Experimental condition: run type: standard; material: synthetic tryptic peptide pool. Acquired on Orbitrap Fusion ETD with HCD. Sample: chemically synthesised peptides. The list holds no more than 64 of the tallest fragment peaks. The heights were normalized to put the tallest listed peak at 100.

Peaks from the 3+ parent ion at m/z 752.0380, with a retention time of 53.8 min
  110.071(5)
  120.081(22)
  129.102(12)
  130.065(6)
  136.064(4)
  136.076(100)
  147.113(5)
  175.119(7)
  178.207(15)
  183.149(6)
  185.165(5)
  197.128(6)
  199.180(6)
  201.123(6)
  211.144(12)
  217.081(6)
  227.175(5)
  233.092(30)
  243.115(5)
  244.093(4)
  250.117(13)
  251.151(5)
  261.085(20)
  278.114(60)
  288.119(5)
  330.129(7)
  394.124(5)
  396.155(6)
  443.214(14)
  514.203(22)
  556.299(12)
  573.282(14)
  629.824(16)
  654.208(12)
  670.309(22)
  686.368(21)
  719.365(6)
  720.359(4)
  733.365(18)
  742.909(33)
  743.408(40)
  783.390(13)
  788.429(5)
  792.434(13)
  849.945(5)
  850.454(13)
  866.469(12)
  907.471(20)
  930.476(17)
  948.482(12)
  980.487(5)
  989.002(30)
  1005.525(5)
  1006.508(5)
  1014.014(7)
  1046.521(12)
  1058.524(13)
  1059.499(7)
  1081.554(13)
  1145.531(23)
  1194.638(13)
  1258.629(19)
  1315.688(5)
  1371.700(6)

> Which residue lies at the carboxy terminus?
Residue: methionine (M).

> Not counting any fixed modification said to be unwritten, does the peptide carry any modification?
Yep: oxidation on M19.

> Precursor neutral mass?
By the relation M = (m/z − 1.00728) × 3, M is 2253.092 Da.

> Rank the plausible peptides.
YNYDDVLLLSQFIRPHGGM(+15.99) (0.98)

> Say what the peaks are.
y5	514.203
y6	670.309
y7	783.390
y8	930.476
y9	1058.524
y10	1145.531
y10²⁺	573.282
y11	1258.629
y11²⁺	629.824
y12	1371.700
y12²⁺	686.368
y13²⁺	742.909
y14²⁺	792.434
y15²⁺	849.945
y16²⁺	907.471
y17²⁺	989.002
b2	278.114
y8-CH4SO	866.469
y10-CH4SO	1081.554
y11-CH4SO	1194.638
y17-NH3²⁺	980.487
b2-NH3	261.085
b5-NH3	654.208
a2	250.117
internal-LL-CO	199.180
internal-LS	201.123
internal-LL	227.175
internal-DDV	330.129
internal-YDD	394.124
internal-DDVL	443.214
Imm-H	110.071
Imm-F	120.081
Imm-Y	136.076
y13²⁺+i	743.408

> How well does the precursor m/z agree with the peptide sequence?
Calc. m/z 752.0369, error +1.5 ppm.

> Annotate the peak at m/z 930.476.
The ion y8 gives the peak at m/z 930.476; it corresponds to the last 8 residues (FIRPHGGM), charge 1+.

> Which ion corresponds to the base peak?
That peak, m/z 136.076, is Imm-Y: the immonium ion of tyrosine.